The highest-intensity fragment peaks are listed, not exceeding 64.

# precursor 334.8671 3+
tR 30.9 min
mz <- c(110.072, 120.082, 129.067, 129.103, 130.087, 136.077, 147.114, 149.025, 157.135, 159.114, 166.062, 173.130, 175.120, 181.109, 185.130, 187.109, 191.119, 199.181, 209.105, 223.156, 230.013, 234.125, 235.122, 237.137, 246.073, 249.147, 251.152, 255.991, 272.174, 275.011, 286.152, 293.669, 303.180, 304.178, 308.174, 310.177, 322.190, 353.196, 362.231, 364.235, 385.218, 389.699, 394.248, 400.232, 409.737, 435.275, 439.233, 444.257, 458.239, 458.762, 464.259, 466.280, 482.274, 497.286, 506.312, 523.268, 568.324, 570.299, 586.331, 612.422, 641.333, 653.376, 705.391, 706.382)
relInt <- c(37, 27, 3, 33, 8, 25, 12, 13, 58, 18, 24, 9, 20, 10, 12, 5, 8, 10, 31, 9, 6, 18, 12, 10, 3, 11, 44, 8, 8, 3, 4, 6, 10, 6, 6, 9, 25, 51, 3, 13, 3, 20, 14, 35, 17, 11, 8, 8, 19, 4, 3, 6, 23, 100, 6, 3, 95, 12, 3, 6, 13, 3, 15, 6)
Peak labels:
175.120 → y1
303.180 → y2
400.232 → y3
497.286 → y4
249.147 → y4^2+
568.324 → y5
705.391 → y6
353.196 → y6^2+
409.737 → y7^2+
466.280 → y8^2+
185.130 → b2
435.275 → b4
506.312 → b5
286.152 → y2-NH3
157.135 → a2
181.109 → int(HA-CO)
209.105 → int(HA)
223.156 → int(IH-CO)
251.152 → int(IH)
322.190 → int(IHA)
364.235 → int(LIH)
110.072 → immonium H
Sequence: ALIHAPPQR
Reliability: near certain
Modified residues: none | Monoisotopic mass: 1001.5770 Da | Share of listed intensity explained: 58% | Backbone bonds with an ion: 8 of 8 | From protein: SAGA-associated factor 29 (SGF29, Q96ES7) | Species: Homo sapiens | Observed mass: 1001.579 Da

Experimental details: The sample was prepared from Homo sapiens. Proteins were subjected to digestion with trypsin. Frag. method: HCD.